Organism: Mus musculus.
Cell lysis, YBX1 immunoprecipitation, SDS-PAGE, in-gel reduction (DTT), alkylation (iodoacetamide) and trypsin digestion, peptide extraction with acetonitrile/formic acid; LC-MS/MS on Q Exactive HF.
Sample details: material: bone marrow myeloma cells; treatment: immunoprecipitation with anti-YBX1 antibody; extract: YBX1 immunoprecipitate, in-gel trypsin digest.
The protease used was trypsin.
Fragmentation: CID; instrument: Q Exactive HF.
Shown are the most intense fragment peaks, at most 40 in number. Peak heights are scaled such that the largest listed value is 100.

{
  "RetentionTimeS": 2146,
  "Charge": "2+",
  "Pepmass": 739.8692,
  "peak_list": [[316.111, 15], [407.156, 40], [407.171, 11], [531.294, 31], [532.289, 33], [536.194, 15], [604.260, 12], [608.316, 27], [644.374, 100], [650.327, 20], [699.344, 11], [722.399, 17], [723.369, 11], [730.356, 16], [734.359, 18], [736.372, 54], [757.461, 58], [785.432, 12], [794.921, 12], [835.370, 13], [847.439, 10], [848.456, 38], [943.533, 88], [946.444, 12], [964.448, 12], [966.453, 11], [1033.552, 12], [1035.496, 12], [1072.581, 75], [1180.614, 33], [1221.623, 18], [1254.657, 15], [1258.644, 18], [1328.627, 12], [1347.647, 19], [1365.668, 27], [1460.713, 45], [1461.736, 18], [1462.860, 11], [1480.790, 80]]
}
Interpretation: GYE[Carbamidomethyl]EWLLNEIR 65%; or [Carbamidomethyl]-GYEEWLLNEIR 25%
Observed mass: 1477.724 Da
Ion assignments (top candidate):
407.156,b3
531.294,y4
536.194,b4
644.374,y5
757.461,y6
835.370,b6
943.533,y7
1072.581,y8
1258.644,y9